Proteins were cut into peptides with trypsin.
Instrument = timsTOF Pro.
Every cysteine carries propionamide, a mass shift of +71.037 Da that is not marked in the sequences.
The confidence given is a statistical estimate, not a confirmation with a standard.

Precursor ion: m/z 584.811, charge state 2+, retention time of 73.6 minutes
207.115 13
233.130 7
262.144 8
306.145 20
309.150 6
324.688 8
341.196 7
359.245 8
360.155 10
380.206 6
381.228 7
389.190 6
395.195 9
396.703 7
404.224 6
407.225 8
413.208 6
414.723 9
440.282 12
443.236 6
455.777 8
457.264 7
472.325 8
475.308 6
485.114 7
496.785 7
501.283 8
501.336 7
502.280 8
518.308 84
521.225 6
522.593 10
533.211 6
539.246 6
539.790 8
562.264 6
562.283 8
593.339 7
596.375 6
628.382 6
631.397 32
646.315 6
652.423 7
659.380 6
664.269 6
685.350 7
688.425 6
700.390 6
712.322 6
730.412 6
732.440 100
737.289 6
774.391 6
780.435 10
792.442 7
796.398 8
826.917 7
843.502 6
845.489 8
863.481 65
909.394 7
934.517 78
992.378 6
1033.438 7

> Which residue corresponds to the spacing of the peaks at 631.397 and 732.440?
The gap amounts to 101.043; the matching residue is threonine (T) at residue mass 101.048.

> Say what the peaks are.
[(518.308, "y4"), (631.397, "y5"), (732.440, "y6"), (863.481, "y7"), (934.517, "y8"), (306.145, "b3"), (501.283, "y4-NH3"), (207.115, "a2")]

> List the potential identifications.
AYAMTIPFVR [0.99]

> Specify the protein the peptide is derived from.
Trifunctional enzyme subunit alpha, mitochondrial (HADHA, P40939), residues 270 to 279.

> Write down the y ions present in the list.
y4, y5, y6, y7 and y8.